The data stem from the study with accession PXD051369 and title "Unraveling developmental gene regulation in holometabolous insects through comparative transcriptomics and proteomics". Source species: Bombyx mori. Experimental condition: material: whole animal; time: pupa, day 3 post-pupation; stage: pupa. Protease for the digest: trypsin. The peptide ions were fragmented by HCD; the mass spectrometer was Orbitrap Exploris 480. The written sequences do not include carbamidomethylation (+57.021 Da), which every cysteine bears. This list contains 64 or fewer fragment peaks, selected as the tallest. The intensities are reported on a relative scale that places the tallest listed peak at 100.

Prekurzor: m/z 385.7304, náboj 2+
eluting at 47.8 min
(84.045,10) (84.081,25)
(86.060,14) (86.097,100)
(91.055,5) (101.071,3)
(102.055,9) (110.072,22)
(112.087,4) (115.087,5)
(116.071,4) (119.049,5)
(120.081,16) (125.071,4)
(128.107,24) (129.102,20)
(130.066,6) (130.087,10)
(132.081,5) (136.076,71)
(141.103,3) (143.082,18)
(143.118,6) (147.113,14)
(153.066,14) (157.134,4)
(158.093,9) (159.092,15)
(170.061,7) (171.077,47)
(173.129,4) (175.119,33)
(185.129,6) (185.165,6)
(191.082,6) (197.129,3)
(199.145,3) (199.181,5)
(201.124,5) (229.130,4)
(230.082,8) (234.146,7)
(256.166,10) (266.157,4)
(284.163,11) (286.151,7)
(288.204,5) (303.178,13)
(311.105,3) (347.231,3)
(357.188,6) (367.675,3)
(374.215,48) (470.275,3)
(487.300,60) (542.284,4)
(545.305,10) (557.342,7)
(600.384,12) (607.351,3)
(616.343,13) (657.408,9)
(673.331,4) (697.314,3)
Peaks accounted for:
y1 +R: 175.12
y3 +GA: 303.18
y4 +A: 374.22
y5 +I: 487.30
y6 +I: 600.38
y7 +G: 657.41
b2 +[+42.0106]-AG: 171.08
b3 +I: 284.16
y1-NH3: 158.09
y2-NH3: 229.13
y3-NH3: 286.15
y4-NH3: 357.19
y5-NH3: 470.28
b2-H2O: 153.07
a1: 86.06
a2: 143.08
a3: 256.17
IA-CO internal: 157.13
IA internal: 185.13
imm. L/I: 86.10
imm. R-NH3: 112.09
Sequence: [+42.0106]-AGIIAGAR (high)
PTMs: acetylation on the N-terminus
Molecular formula: C33H59N11O10
Monoisotopic mass: 769.4446 Da
Mass error: +2.1 ppm
Share of listed intensity explained: 52%
Bonds covered: 6 of 7
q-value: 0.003